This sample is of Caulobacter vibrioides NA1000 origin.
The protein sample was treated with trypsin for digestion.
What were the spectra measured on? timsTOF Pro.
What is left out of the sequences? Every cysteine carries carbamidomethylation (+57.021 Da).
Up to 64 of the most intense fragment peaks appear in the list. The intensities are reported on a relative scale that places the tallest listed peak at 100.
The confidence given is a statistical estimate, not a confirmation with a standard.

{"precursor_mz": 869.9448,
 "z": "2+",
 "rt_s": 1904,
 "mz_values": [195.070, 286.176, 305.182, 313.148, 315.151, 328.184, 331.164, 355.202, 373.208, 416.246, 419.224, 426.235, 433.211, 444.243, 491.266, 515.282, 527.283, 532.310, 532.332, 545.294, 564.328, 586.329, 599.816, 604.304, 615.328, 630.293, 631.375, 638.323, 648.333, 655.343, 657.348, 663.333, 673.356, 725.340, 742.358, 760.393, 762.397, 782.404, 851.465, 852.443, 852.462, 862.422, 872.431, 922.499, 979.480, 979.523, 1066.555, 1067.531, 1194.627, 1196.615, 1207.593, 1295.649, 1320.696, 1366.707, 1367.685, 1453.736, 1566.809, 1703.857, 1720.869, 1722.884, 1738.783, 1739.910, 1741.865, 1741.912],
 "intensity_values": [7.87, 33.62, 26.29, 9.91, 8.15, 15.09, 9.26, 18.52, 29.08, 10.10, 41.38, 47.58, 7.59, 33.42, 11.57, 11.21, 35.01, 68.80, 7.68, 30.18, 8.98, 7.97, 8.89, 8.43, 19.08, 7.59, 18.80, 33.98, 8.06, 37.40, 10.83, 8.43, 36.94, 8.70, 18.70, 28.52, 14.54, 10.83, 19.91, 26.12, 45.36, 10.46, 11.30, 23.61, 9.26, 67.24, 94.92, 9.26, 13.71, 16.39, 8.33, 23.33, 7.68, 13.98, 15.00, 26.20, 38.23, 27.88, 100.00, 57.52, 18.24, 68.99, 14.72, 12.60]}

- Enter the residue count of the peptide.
  18 amino acid residues.

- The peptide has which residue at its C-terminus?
  K = lysine.

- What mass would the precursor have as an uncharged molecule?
  Mass (neutral) 1737.875 Da, computed as (m/z − 1.00728) × 2.

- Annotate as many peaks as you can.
  305.182: y3 +GTK | 419.224: y4 +N | 532.310: y5 +L | 631.375: y6 +V | 851.465: y8 +GY | 922.499: y9 +A | 979.523: y10 +G | 1066.555: y11 +S | 1194.627: y12 +Q | 1295.649: y13 +T | 648.333: y13++ | 1366.707: y14 +A | 1453.736: y15 +S | 1566.809: y16 +L | 286.176: b3 +TAL | 373.208: b4 +S | 444.243: b5 +A | 545.294: b6 +T | 673.356: b7 +Q | 760.393: b8 +S | 1207.593: b13 | 1320.696: b14 +L | 515.282: y5-NH3 | 355.202: b4-H2O | 426.235: b5-H2O | 527.283: b6-H2O | 655.343: b7-H2O

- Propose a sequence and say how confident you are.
  - TALSATQSGAGYVLNGTK (very likely, 90%)

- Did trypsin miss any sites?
  The peptide contains none.

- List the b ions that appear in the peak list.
  b3, b4, b5, b6, b7, b8, b13 and b14.

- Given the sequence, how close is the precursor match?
  A theoretical m/z of 869.9521 puts the error at -8.4 ppm.